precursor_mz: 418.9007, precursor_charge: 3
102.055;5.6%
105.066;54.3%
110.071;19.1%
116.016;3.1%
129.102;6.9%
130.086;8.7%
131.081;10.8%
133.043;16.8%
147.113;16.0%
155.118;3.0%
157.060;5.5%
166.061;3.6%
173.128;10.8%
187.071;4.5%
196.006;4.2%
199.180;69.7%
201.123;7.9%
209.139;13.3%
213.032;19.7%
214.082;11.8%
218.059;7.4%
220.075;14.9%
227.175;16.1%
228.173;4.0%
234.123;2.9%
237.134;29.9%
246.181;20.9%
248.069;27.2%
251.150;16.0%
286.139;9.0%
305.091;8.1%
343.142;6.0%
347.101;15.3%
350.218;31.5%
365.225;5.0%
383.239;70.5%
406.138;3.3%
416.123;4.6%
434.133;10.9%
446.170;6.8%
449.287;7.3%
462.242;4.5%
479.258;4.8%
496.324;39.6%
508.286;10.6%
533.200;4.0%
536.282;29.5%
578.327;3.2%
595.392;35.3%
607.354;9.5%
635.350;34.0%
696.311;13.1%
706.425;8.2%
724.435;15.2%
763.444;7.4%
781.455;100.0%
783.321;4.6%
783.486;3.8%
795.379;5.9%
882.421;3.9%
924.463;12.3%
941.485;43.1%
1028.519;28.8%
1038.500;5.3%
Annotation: imm(E) (102.055), imm(H) (110.071), y1-18 (129.102), y1-17 (130.086), imm(C(cam)) (133.043), y1 (147.113), int LS-28 (173.128), int GE (187.071), a2 (199.180), int LS (201.123), int HV-28 (209.139), int C[Carbamidomethyl]G (218.059), int SC[Carbamidomethyl]-28 (220.075), b2 (227.175), int HV (237.134), y2 (246.181), int SC[Carbamidomethyl] (248.069), int IH (251.150), int GEV (286.139), int SC[Carbamidomethyl]G (305.091), int C[Carbamidomethyl]GE (347.101), int VIH (350.218), y3 (383.239), int SC[Carbamidomethyl]GE (434.133), int C[Carbamidomethyl]GEV (446.170), int VIHV (449.287), y8-18^2 (462.242), int EVIH (479.258), y4 (496.324), y5 (595.392), y6-18 (706.425), y6 (724.435), y7-18 (763.444), y7 (781.455), y8-17 (924.463), y8 (941.485), y9 (1028.519)
Ranking:
1. ILSC[Carbamidomethyl]GEVIHVK, 0.99
PTMs: carbamidomethylation on C4 | Elemental formula: C55H95N15O16S | Mass error: +0.1 ppm | Cleavages seen: 9 of 10 | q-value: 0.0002

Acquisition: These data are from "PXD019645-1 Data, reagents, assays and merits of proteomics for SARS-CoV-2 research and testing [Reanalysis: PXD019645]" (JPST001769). Enzyme: trypsin. Note that the instrument was Orbitrap Fusion Lumos.